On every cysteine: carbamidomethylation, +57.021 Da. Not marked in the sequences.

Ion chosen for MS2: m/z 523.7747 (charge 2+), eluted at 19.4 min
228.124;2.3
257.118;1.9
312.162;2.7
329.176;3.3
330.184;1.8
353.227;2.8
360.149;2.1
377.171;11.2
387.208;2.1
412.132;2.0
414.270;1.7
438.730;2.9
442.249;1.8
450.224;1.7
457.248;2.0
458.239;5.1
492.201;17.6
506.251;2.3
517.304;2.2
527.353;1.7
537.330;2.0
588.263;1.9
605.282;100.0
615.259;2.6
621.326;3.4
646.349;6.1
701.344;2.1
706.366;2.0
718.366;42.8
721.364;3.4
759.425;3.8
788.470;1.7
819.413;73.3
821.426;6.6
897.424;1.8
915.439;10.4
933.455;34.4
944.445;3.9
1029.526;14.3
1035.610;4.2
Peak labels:
ion	m/z
b3	329.176
y3-NH3	360.149
y3	377.171
y4	492.201
b5-H2O	537.330
y5-NH3	588.263
y5	605.282
y6-NH3	701.344
y6	718.366
y7	819.413
y8-H2O	915.439
y8	933.455
Peptide call: INTILDSDR
How sure: 0.99
Calculated monoisotopic mass: 1045.5404 Da; Error: -5.3 ppm; Backbone bonds with an ion: 6 of 8; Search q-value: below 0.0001; Protein: Multidrug resistance-associated protein 1 (PDIGIT_LOCUS6457, A0A9W4UDL6); Position in protein: 1482-1490; Precursor neutral mass: 1045.535 Da; Order not shown by the fragments: S7-R9

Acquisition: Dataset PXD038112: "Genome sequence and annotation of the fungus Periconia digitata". This one is from Periconia digitata. The sample: strain: Y3 (CNCM I-4278); material: mycelium. Proteolysis: trypsin. The instrument used was timsTOF Pro.